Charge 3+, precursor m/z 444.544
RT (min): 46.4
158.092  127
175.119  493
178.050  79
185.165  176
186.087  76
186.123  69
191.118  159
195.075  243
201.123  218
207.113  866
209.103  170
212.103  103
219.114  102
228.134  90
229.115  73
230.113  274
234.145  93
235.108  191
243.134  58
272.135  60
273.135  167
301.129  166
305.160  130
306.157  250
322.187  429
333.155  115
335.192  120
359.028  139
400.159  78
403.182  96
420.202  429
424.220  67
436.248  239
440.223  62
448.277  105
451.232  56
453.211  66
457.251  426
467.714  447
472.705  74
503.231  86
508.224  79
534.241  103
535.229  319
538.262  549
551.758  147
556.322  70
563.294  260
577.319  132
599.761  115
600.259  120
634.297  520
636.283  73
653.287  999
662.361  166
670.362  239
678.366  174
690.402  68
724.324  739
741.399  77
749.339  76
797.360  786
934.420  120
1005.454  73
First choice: TQPAHYVDMNR
Assignment confidence: 99%
Could also be: nothing close
Formula: C56H86N18O18S | Calculated mass: 1330.6088 Da | Matched intensity: 31% | Protein's organism: Ruegeria pomeroyi | Neutral mass: 1330.610 Da
Marked peaks:
158.092  127 "y1-NH3+"
175.119  493 "y1+"
178.050  79 "unknown"
185.165  176 "unknown"
186.087  76 "unknown"
186.123  69 "unknown"
191.118  159 "unknown"
195.075  243 "unknown"
201.123  218 "unknown"
207.113  866 "unknown"
209.103  170 "unknown"
212.103  103 "b2-H2O+"
219.114  102 "unknown"
228.134  90 "unknown"
229.115  73 "unknown"
230.113  274 "b2+"
234.145  93 "unknown"
235.108  191 "unknown"
243.134  58 "unknown"
272.135  60 "y2-NH3+"
273.135  167 "unknown"
301.129  166 "unknown"
305.160  130 "unknown"
306.157  250 "int PAH"
322.187  429 "unknown"
333.155  115 "unknown"
335.192  120 "unknown"
359.028  139 "unknown"
400.159  78 "unknown"
403.182  96 "unknown"
420.202  429 "y3+"
424.220  67 "unknown"
436.248  239 "unknown"
440.223  62 "unknown"
448.277  105 "unknown"
451.232  56 "unknown"
453.211  66 "unknown"
457.251  426 "unknown"
467.714  447 "y7++"
472.705  74 "unknown"
503.231  86 "y8++"
508.224  79 "unknown"
534.241  103 "unknown"
535.229  319 "y4+"
538.262  549 "unknown"
551.758  147 "y9++"
556.322  70 "unknown"
563.294  260 "unknown"
577.319  132 "unknown"
599.761  115 "unknown"
600.259  120 "unknown"
634.297  520 "y5+"
636.283  73 "unknown"
653.287  999 "unknown"
662.361  166 "unknown"
670.362  239 "unknown"
678.366  174 "unknown"
690.402  68 "unknown"
724.324  739 "unknown"
741.399  77 "unknown"
749.339  76 "unknown"
797.360  786 "y6+"
934.420  120 "y7+"
1005.454  73 "y8+"

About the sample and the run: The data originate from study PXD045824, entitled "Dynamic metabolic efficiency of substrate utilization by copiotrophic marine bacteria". The study's record names Alteromonas macleodii and Ruegeria pomeroyi DSS-3. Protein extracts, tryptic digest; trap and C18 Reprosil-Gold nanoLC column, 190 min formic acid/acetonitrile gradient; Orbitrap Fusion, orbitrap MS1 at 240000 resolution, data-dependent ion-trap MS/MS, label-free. Sample details: strain: DSS-3; material: cells; medium: acetate. enzyme=trypsin. Instrument | Orbitrap Fusion.